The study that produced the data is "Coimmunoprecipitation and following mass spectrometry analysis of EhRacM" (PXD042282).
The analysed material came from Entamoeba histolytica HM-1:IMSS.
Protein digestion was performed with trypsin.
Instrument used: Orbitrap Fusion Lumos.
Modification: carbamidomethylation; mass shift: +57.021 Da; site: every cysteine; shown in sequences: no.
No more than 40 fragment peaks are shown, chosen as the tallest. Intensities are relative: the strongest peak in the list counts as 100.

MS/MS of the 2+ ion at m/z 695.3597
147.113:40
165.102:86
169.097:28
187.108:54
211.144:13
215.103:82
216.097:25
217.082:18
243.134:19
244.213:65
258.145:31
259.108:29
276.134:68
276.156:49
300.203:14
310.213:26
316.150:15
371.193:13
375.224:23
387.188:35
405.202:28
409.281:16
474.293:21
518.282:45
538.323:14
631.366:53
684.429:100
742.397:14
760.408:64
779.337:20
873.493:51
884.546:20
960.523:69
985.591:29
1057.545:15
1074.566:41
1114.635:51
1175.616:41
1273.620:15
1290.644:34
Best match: VDTNSLELLEEK
Certainty: very high
Competing matches: n/a
Modifications: none; Calculated mass: 1388.7035 Da; From protein: Wntless-like transmembrane domain-containing protein (EHI_179320, C4M9X2); Residues: 138-149; Protein's organism: Entamoeba histolytica; Observed mass: 1388.705 Da
Annotation: 147.113 y1, 276.156 y2, 405.202 y3, 518.282 y4, 631.366 y5, 760.408 y6, 873.493 y7, 960.523 y8, 1074.566 y9, 1175.616 y10, 1290.644 y11, 215.103 b2, 316.150 b3, 258.145 y2-H2O, 387.188 y3-H2O, 742.397 y6-H2O, 1057.545 y9-NH3, 1273.620 y11-NH3, 187.108 a2, 216.097 int TN, 217.082 int DT, 243.134 int LE
Further peaks fit a co-eluting peptide: FQETSIPIVVEK/2 at m/z 695.39, with 276.134 b2, 375.224 y3, 474.293 y4, 684.429 y6, 884.546 y8, 985.591 y9, 1114.635 y10